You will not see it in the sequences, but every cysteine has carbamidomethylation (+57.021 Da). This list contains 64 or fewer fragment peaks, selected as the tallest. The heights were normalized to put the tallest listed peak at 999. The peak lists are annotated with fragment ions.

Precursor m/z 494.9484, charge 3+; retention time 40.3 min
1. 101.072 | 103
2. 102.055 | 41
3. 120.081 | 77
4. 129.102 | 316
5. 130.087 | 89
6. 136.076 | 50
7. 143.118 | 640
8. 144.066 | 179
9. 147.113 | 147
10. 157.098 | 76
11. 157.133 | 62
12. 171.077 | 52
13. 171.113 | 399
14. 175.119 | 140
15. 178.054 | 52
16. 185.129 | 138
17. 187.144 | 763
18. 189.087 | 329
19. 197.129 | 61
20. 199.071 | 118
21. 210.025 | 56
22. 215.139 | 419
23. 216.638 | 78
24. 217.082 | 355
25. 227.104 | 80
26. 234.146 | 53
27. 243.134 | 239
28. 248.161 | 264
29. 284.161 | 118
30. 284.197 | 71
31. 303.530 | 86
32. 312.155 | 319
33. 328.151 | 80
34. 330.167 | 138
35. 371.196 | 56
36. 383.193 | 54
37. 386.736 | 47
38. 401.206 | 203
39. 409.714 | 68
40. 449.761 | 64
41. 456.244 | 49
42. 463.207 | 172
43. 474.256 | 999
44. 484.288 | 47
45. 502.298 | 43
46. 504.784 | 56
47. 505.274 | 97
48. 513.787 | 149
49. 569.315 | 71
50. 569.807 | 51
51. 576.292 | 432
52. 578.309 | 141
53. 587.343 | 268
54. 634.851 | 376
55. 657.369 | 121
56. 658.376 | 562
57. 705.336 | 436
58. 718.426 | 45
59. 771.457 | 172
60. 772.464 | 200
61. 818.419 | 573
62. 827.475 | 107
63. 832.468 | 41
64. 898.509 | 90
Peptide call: none found

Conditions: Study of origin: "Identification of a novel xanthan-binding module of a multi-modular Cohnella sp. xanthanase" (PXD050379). Derived from Cohnella sp. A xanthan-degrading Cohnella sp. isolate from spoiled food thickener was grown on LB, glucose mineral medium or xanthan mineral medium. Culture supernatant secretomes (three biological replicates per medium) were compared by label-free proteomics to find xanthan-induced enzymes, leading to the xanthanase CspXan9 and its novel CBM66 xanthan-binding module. Conditions of this sample: strain: 56 VKM B-36720; genome: JAZDQE000000000; material: culture supernatant (secretome); extract: in-gel tryptic digest. Digested with trypsin. For these measurements the instrument was Q Exactive HF and fragmentation was done by HCD.